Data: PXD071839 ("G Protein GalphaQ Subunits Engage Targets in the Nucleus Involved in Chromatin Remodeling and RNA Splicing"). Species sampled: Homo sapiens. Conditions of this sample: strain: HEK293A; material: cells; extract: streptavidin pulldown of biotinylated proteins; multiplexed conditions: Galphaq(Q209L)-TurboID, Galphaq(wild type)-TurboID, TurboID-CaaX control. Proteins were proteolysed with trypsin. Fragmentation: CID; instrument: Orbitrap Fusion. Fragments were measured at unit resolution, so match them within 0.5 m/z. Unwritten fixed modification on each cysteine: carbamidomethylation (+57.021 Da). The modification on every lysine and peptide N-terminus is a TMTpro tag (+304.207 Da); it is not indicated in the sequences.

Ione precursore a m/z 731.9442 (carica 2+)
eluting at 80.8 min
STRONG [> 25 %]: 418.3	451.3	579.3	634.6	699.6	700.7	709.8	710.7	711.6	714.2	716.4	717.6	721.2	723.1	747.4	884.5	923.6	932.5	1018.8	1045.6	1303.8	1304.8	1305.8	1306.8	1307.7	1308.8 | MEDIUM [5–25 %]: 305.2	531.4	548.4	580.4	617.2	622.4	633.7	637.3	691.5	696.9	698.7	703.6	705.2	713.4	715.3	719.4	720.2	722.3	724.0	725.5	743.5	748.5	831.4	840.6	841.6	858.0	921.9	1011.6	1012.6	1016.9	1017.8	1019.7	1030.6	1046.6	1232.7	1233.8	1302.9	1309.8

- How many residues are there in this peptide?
  7 amino acid residues.

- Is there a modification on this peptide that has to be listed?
  Modifications to report: none.

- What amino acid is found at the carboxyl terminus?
  Lysine [K].

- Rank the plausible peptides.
  ILTDHQK
Probability: 0.99

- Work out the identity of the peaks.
  716.4,y3+
723.1,precursor-H2O++
747.4,b4+
1045.6,y6+
418.3,b1+
451.3,y1+
579.3,y2+
717.6,y3+ iso1
884.5,b5+
932.5,y5+
1012.6,b6+
748.5,b4+ iso1
531.4,b2+
831.4,y4+
1046.6,y6+ iso1
580.4,y2+ iso1

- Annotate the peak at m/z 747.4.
  At m/z 747.4 the ion is b4+, which denotes the first 4 residues (ILTD), charge 1+.

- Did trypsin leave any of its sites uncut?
  None present.